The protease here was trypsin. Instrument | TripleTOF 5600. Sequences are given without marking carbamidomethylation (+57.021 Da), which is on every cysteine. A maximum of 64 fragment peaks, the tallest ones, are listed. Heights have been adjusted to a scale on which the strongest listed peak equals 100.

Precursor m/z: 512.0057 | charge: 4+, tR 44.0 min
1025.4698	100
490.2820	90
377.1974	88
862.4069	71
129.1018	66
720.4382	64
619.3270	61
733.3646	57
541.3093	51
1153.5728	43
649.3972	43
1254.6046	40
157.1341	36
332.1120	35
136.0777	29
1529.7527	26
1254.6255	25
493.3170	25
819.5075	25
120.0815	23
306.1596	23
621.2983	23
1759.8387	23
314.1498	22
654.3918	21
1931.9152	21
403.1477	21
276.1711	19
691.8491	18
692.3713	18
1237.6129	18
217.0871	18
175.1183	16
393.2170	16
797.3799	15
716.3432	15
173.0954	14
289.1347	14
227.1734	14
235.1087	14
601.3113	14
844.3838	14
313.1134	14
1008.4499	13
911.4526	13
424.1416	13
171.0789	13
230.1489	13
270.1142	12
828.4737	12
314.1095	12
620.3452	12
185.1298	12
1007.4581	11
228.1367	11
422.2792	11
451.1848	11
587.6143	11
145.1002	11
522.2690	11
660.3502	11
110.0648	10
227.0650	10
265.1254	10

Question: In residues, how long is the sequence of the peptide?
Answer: A total of 17 residues.

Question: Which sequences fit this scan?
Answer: LATDDFKTKYENELAMR
Confidence: high

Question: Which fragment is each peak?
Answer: 120.08: imm(F) | 136.08: imm(Y) | 157.13: a2 | 175.12: y1 | 185.13: b2 | 230.15: KT internal | 276.17: FK internal | 289.13: y2-NH3 | 306.16: y2 | 377.20: y3 | 403.15: ATDD internal | 490.28: y4 | 601.31: y5-H2O | 619.33: y5 | 691.85: y11++ | 716.34: y6-NH3 | 733.36: y6 | 844.38: y7-H2O | 862.41: y7 | 1007.46: y8-H2O | 1008.45: y8-NH3 | 1025.47: y8 | 1153.57: y9 | 1254.60: y10 | 1529.75: y12 | 1759.84: y14 | 1931.92: y16

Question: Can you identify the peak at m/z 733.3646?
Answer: The m/z 733.3646 peak is y6, meaning the last 6 residues (NELAMR), charge 1+.

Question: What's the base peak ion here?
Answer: At m/z 1025.4698 the ion is y8, which denotes the last 8 residues (YENELAMR), charge 1+.

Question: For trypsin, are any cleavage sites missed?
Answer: missed=2; after K7 and K9.

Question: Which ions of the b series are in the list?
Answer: b2.